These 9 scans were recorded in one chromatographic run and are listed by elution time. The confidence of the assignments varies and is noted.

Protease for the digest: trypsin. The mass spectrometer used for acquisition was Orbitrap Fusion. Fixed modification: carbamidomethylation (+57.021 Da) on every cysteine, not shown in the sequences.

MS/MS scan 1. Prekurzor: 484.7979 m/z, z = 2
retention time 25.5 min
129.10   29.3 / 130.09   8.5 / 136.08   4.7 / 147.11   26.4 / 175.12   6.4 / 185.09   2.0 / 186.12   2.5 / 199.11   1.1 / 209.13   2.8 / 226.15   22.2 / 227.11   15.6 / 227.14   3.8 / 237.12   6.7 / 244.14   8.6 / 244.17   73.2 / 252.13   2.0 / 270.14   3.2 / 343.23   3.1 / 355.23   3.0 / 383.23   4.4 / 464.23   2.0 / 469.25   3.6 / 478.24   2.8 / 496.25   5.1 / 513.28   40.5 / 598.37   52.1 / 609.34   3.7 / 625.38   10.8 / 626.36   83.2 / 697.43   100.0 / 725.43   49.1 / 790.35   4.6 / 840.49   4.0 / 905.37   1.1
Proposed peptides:
1. SRPTAIVPK - 0.99
PTMs: none | Chemical formula: C43H77N13O12 | Precursor error: -0.2 ppm
Ions assigned:
129.10 y1-H2O
130.09 y1-NH3
147.11 y1
199.11 int(PT)
226.15 y2-H2O
227.11 b2-NH3
227.14 y2-NH3
244.14 b2
244.17 y2
252.13 int(PTA-H2O)
270.14 int(PTA)
343.23 y3
383.23 int(PTAI)
496.25 b5-NH3
513.28 b5
598.37 a6
609.34 b6-NH3
626.36 b6
697.43 a7
725.43 b7

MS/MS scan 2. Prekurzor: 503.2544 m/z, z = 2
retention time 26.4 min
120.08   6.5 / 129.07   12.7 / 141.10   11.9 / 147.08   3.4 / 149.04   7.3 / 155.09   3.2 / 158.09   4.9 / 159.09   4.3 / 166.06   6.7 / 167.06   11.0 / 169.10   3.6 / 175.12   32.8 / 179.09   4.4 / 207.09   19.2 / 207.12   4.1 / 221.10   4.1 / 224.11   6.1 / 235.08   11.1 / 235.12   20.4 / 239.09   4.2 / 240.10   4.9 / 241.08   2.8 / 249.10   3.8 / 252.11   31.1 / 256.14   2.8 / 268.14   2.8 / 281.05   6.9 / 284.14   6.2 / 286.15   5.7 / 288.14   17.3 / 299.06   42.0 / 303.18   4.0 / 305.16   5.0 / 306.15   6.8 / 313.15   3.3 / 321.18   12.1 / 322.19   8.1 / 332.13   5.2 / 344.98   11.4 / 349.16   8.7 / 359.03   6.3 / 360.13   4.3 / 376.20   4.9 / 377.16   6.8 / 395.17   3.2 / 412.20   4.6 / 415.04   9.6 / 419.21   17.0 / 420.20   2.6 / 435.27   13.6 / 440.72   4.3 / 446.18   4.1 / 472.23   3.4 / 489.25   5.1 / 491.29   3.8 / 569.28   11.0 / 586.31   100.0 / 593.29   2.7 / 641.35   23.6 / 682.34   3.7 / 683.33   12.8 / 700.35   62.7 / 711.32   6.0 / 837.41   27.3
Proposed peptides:
1. APHNPWQR - 0.99
PTMs: none | Chemical formula: C45H64N16O11 | Precursor error: +0.2 ppm
Ions assigned:
141.10 a2
158.09 y1-NH3
159.09 imm W
169.10 b2
175.12 y1
207.12 int(PH-CO)
224.11 int(HN-CO)
235.12 int(PH)
252.11 int(HN)
256.14 int(PW-CO)
284.14 int(PW)
286.15 y2-NH3
288.14 b3-H2O
303.18 y2
306.15 b3
349.16 int(PHN)
412.20 int(PWQ)
419.21 y6++
420.20 b4
472.23 y3-NH3
489.25 y3
569.28 y4-NH3
586.31 y4
683.33 y5-NH3
700.35 y5
837.41 y6

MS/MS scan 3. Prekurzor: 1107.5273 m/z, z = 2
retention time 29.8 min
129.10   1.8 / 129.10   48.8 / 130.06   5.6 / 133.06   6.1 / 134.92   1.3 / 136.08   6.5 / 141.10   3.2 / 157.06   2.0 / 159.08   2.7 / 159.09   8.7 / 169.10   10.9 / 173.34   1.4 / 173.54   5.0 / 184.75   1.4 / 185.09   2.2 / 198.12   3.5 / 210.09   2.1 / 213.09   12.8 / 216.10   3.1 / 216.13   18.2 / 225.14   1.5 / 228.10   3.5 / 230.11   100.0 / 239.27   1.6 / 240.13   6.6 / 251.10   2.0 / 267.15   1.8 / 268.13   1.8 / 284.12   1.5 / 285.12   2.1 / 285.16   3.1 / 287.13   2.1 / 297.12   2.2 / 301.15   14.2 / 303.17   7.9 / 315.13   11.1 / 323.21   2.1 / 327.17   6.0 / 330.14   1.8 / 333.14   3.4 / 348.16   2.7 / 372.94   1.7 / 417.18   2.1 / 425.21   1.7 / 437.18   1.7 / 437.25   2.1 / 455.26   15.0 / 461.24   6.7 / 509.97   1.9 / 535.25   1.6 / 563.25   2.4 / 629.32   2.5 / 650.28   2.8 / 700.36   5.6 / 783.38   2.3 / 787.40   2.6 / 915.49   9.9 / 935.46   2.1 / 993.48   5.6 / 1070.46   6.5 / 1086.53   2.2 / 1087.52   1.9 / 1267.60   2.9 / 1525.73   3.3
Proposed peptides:
1. ASSSKPAASKPSYSQSYWAPN - 0.99
PTMs: none | Chemical formula: C98H144N26O33 | Precursor error: +0.5 ppm
Ions assigned:
133.06 y1
136.08 imm Y
141.10 int(PA-CO)
159.08 b2
159.09 imm W
169.10 int(PA)
185.09 int(PS)
198.12 int(SK-H2O)
213.09 y2-NH3
216.10 int(SQ)
216.13 int(SK)
228.10 b3-H2O
230.11 y2
240.13 int(PAA)
251.10 int(SY)
284.12 y3-NH3
285.16 int(SSK-H2O)
301.15 y3
303.17 int(SSK)
315.13 b4-H2O
327.17 int(PAAS)
330.14 int(PSY-H2O)
333.14 b4
348.16 int(PSY)
437.18 int(SYW)
455.26 int(PAASK)
461.24 b5
563.25 int(PSYSQ)
629.32 b7
700.36 b8
787.40 b9
915.49 b10

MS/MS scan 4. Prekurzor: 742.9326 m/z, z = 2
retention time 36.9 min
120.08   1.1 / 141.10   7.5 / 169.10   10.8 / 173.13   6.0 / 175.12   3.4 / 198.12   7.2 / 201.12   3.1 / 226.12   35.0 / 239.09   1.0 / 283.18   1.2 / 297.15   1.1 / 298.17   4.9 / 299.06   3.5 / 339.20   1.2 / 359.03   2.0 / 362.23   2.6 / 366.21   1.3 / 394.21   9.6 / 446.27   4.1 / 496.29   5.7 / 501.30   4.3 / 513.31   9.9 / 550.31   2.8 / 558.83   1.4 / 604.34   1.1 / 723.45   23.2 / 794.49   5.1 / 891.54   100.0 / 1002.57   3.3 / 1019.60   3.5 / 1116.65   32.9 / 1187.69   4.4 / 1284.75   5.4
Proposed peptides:
1. SLPAPQPAPIPQLR - 0.99
PTMs: none | Chemical formula: C68H113N19O18 | Precursor error: -0.3 ppm
Ions assigned:
141.10 int(PA-CO)
169.10 int(PA)
173.13 a2
175.12 y1
198.12 int(PQ-CO)
201.12 b2
226.12 int(PQ)
297.15 int(APQ)
298.17 b3
339.20 int(IPQ)
394.21 int(PAPQ)
446.27 y8++
496.29 y4-NH3
513.31 y4
550.31 y10-NH3++
558.83 y10++
604.34 int(PQPAPI)
723.45 y6
794.49 y7
891.54 y8
1002.57 y9-NH3
1019.60 y9
1116.65 y10
1187.69 y11
1284.75 y12

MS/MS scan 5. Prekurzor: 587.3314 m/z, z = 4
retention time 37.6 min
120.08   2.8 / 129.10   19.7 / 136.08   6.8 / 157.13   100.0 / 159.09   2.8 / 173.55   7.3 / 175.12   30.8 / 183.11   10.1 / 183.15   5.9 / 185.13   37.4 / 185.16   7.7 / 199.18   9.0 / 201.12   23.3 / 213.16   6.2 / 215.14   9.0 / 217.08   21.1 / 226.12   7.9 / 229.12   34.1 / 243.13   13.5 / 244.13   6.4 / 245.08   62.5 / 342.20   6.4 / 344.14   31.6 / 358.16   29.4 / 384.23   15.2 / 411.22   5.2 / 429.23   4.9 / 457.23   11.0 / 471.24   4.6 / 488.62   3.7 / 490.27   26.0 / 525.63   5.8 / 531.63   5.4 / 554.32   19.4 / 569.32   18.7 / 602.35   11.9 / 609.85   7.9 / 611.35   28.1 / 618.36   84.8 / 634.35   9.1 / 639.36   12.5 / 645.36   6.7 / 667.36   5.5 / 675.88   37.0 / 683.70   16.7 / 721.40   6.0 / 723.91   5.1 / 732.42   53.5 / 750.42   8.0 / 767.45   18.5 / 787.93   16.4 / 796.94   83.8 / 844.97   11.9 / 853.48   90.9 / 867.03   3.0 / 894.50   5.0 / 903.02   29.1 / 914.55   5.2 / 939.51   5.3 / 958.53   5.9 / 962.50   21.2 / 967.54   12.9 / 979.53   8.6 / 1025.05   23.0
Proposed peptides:
1. ALIDEVLELDKKPDRPPIER - 0.99
PTMs: none | Chemical formula: C104H176N28O33 | Precursor error: +0.4 ppm
Ions assigned:
157.13 a2
175.12 y1
185.13 b2
185.16 int(VL-CO)
201.12 int(ID-CO)
213.16 int(VL)
215.14 int(LE-CO)
217.08 int(DE-CO)
229.12 int(ID)
243.13 int(LE)
244.13 int(DK)
245.08 int(DE)
342.20 int(LID)
344.14 int(DEV)
358.16 int(IDE)
384.23 y6++
457.23 int(IDEV)
471.24 int(LIDE)
488.62 y12+++
490.27 y8++
531.63 y13+++
554.32 y9++
569.32 y14+++
602.35 y15+++
609.85 y10-NH3++
611.35 y5
618.36 y10++
645.36 y16+++
667.36 y11-NH3++
675.88 y11++
683.70 y17+++
721.40 y18+++
723.91 b13-H2O++
732.42 y12++
750.42 y6-NH3
767.45 y6
787.93 y13-H2O++
796.94 y13++
844.97 y14-NH3++
853.48 y14++
894.50 y15-NH3++
903.02 y15++
958.53 y16-H2O++
962.50 y8-NH3
967.54 y16++
979.53 y8
1025.05 y17++

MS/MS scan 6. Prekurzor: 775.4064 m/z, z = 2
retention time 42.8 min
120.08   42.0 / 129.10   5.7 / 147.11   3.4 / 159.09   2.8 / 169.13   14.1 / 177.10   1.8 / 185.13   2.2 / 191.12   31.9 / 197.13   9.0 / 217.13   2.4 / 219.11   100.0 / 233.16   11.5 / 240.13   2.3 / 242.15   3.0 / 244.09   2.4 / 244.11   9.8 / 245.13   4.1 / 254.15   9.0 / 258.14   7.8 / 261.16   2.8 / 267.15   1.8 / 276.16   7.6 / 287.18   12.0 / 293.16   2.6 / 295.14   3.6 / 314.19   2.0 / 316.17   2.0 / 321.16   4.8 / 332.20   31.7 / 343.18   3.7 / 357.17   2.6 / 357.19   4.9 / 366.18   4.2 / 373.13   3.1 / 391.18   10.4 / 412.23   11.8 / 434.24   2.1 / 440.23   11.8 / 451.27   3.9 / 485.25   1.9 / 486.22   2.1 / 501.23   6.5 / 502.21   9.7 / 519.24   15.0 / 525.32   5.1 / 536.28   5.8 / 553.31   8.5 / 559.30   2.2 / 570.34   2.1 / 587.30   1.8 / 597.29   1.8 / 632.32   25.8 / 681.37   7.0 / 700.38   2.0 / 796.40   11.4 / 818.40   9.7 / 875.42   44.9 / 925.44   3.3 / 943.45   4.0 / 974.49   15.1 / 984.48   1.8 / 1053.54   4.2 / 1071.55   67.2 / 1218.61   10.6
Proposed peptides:
1. FALFPVGWLQDEK - 0.99
PTMs: none | Chemical formula: C76H108N16O19 | Precursor error: +0.4 ppm
Ions assigned:
120.08 imm F
129.10 y1-H2O
147.11 y1
159.09 imm W
169.13 int(PV-CO)
185.13 int(AL)
191.12 a2
197.13 int(PV)
217.13 int(FP-CO)
219.11 b2
233.16 int(LF-CO)
242.15 int(LQ)
244.09 int(QD)
244.11 int(GW)
245.13 int(FP)
254.15 int(PVG)
258.14 y2-H2O
261.16 int(LF)
276.16 y2
314.19 b3-H2O
332.20 b3
343.18 int(VGW)
357.17 int(LQD)
357.19 int(GWL)
373.13 int(QDE)
391.18 y3
440.23 int(PVGW)
485.25 int(GWLQ)
486.22 int(LQDE)
501.23 y4-H2O
502.21 y4-NH3
519.24 y4
536.28 y9++
553.31 int(PVGWL)
632.32 y5
681.37 int(PVGWLQ)
818.40 y6
875.42 y7
974.49 y8
1053.54 y9-H2O
1071.55 y9
1218.61 y10

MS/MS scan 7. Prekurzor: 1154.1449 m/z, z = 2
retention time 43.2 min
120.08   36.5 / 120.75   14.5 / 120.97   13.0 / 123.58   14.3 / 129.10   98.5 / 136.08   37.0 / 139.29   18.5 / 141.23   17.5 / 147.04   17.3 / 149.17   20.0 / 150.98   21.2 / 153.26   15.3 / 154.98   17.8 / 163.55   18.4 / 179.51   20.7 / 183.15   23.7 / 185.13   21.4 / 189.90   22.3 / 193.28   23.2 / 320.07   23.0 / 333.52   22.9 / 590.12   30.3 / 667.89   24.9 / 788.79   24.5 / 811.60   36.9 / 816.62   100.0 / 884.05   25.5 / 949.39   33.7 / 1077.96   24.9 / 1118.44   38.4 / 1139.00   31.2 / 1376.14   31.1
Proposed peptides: none found

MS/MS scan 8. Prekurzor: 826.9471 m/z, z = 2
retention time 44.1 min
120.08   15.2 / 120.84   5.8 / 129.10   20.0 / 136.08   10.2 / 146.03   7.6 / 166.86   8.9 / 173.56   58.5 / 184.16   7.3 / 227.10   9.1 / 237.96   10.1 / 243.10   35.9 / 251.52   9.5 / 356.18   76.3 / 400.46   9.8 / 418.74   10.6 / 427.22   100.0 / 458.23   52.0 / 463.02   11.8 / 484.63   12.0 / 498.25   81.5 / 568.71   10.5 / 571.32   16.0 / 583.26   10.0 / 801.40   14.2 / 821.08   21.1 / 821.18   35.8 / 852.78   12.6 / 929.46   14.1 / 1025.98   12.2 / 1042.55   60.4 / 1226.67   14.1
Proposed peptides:
1. [Acetyl]-AELAALLQTEIPEGR - 0.99
PTMs: acetylation on the N-terminus | Chemical formula: C72H121N19O25 | Precursor error: +0.9 ppm
Ions assigned:
227.10 int(PE)
243.10 b2
356.18 b3
427.22 b4
458.23 y4
498.25 b5
571.32 y5
801.40 y7
929.46 y8
1042.55 y9
1226.67 y11

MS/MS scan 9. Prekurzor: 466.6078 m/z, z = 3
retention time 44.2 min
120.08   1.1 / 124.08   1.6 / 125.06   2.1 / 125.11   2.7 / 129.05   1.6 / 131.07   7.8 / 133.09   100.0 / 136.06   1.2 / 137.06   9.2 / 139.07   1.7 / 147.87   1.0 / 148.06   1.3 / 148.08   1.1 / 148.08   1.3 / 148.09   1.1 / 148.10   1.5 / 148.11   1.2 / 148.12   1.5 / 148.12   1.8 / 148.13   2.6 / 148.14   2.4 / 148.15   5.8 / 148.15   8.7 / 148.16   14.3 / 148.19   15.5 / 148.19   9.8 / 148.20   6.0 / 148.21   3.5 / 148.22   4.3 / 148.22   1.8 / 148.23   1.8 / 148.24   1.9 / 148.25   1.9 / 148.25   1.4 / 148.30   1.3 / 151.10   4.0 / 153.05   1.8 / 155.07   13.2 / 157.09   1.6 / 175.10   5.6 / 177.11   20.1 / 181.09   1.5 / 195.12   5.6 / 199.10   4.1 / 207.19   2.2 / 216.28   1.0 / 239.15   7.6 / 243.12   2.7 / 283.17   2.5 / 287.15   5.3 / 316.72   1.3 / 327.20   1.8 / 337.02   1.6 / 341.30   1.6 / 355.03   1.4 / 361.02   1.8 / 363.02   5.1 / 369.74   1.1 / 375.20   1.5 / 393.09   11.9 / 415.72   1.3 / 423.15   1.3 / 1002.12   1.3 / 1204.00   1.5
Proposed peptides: unidentified